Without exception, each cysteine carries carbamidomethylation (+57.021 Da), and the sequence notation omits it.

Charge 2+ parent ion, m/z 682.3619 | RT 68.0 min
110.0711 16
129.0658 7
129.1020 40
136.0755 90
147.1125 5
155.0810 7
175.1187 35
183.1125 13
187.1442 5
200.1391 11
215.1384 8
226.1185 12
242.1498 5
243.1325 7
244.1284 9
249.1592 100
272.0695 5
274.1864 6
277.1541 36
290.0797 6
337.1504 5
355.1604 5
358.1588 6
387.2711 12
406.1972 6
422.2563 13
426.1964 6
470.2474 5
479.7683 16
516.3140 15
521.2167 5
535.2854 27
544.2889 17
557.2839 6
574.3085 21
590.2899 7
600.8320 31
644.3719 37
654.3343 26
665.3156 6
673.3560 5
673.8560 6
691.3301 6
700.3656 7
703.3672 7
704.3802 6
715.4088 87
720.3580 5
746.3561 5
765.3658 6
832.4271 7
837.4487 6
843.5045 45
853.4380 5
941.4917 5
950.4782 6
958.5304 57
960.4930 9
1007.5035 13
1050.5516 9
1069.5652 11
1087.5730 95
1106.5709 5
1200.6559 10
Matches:
1. YLEDKAQELVR - 0.99
Molecular formula: C60H98N16O20 | Bonds covered: 10 of 10 | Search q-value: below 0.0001 | Species: Mus musculus | Neutral mass: 1362.709 Da | Stretches of unproven order: none
Labelled peaks: 175.1187 y1; 274.1864 y2; 387.2711 y3; 516.3140 y4; 644.3719 y5; 715.4088 y6; 843.5045 y7; 422.2563 y7++; 958.5304 y8; 479.7683 y8++; 1087.5730 y9; 544.2889 y9++; 1200.6559 y10; 600.8320 y10++; 277.1541 b2; 406.1972 b3; 720.3580 b6; 1069.5652 y9-H2O; 535.2854 y9-H2O++; 249.1592 a2; 673.3560 precursor-H2O++; 673.8560 precursor-NH3++; 200.1391 int. KA; 215.1384 int. LE-CO; 243.1325 int. LE; 244.1284 int. DK; 358.1588 int. LED; 136.0755 imm(Y)
Probable second peptide in the scan: QVEVTVHKGDQCQLVGPAQPSHWK (4+), giving 147.1125 y1; 470.2474 y3; 557.2839 y4; 654.3343 y5; 950.4782 y8; 1007.5035 y9; 1106.5709 y10

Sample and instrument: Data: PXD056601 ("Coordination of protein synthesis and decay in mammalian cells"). The sample analysed here came from Mus musculus. Digest: trypsin. Spectra were acquired by HCD fragmentation; the instrument was Orbitrap Exploris 480.